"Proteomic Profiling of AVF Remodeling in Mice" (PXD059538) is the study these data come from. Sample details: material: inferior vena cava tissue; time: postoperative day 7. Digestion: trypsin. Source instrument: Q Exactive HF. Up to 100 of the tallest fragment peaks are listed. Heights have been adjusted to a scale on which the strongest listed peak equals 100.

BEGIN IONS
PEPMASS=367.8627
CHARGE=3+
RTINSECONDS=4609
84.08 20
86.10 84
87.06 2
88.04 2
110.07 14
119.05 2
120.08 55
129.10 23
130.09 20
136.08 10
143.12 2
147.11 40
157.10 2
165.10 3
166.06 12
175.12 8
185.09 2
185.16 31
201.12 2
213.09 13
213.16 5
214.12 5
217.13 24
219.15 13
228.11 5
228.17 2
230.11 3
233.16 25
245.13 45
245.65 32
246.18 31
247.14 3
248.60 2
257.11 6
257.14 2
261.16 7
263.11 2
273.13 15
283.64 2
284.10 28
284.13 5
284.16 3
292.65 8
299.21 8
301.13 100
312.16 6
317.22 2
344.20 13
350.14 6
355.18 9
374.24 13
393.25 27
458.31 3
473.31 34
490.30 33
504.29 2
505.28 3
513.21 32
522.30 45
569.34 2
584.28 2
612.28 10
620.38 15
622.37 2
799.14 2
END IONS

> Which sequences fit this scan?
YHPDVPFVK
Reliability: 99%
Could also be: nothing close

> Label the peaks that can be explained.
y1 147.11, y2 246.18, y3 393.25, y4 490.30, y4^2 245.65, b2 301.13, b4 513.21, b4^2 257.11, b5 612.28, y1-H2O 129.10, y1-NH3 130.09, y2-H2O 228.17, a2 273.13, a5 584.28, internal PD-CO 185.09, internal PD 213.09, internal PF-CO 217.13, internal FV-CO 219.15, internal PF 245.13, internal FV 247.14, internal PDV 312.16, internal VPF 344.20, internal HPD 350.14, K-NH3 immonium 84.08, D immonium 88.04, H immonium 110.07, F immonium 120.08, Y immonium 136.08

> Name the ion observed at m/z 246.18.
m/z: 246.18 | Ion: y2 | Description: the last 2 residues (VK), charge 1+

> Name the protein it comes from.
Band 3 anion transport protein (Slc4a1, P04919), residues 836 to 844.